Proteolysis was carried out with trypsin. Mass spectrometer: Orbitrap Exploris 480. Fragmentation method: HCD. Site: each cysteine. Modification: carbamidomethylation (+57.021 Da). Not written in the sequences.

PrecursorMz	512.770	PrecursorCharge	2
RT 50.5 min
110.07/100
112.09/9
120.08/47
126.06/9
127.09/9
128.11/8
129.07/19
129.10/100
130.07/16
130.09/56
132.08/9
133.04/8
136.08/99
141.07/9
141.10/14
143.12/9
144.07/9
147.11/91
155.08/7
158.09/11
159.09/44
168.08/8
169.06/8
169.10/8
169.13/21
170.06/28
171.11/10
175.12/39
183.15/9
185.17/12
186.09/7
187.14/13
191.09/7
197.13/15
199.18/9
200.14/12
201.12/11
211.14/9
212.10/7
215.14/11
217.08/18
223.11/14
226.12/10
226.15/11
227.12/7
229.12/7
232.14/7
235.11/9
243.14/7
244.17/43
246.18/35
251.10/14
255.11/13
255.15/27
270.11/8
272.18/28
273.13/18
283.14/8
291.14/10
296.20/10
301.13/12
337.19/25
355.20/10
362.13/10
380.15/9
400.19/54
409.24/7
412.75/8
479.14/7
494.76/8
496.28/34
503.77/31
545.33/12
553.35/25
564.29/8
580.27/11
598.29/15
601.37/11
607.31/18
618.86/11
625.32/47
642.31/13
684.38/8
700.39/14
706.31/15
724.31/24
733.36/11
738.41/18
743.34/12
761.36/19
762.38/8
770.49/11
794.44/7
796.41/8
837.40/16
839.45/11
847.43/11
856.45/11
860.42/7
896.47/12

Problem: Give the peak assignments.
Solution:
129.10: y1-18
136.08: imm Y
147.11: y1
130.09: y1-17
625.32: y5
246.18: y2
496.28: y4
503.77: prec-18^2
607.31: y5-18
738.41: y6
598.29: b6-18
896.47: y8
839.45: y7
158.09: a2
362.13: int(ESY-18)
380.15: int(ESY)
168.08: b2-18
270.11: b3-17
169.06: b2-17
186.09: b2
409.24: y3
860.42: b8-18

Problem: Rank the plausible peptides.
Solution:
1. QGTLESYVK (99%)

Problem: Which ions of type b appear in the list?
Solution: b2.

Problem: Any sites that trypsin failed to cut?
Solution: None were missed.

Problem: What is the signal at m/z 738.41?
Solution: m/z 738.41 is labelled y6, which refers to the last 6 residues (LESYVK), charge 1+.